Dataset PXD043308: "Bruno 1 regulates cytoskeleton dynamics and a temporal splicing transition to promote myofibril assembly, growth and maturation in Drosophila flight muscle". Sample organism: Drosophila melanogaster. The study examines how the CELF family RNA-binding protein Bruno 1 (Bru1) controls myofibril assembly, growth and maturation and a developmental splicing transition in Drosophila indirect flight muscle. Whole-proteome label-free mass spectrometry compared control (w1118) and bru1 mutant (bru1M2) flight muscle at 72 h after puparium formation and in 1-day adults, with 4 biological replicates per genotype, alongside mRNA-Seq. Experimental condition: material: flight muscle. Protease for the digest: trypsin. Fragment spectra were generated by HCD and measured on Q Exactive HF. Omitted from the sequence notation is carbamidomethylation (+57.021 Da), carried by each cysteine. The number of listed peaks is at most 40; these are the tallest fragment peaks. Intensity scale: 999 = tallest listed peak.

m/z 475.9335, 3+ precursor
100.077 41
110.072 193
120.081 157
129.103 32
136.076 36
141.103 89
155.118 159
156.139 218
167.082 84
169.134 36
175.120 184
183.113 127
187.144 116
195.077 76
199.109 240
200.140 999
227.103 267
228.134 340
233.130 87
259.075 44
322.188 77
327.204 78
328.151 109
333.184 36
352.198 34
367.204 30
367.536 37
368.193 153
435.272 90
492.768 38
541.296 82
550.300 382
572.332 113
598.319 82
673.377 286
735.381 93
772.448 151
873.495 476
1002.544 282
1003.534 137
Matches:
1. NIVPETVTHLFR, firm, 99%
Modifications: none
Formula: C65H104N18O18
Theoretical neutral mass: 1424.7776 Da
Matched intensity: 74%
Backbone bonds with an ion: 10 of 11
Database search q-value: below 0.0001
Species: Drosophila melanogaster
Precursor neutral mass: 1424.779 Da
Stretches of unproven order: N1-I2
Explained peaks:
100.077 41 n/a
110.072 193 imm. H
120.081 157 imm. F
129.103 32 n/a
136.076 36 n/a
141.103 89 n/a
155.118 159 n/a
156.139 218 n/a
167.082 84 n/a
169.134 36 n/a
175.120 184 y1
183.113 127 n/a
187.144 116 n/a
195.077 76 n/a
199.109 240 internal PE-CO
200.140 999 a2
227.103 267 internal PE
228.134 340 b2
233.130 87 n/a
259.075 44 n/a
322.188 77 y2
327.204 78 b3
328.151 109 internal PET
333.184 36 n/a
352.198 34 internal THL
367.204 30 y9(3+)
367.536 37 y9(3+) 13C
368.193 153 n/a
435.272 90 y3
492.768 38 y8-H2O(2+)
541.296 82 y9-H2O(2+)
550.300 382 y9(2+)
572.332 113 y4
598.319 82 n/a
673.377 286 y5
735.381 93 n/a
772.448 151 y6
873.495 476 y7
1002.544 282 y8
1003.534 137 n/a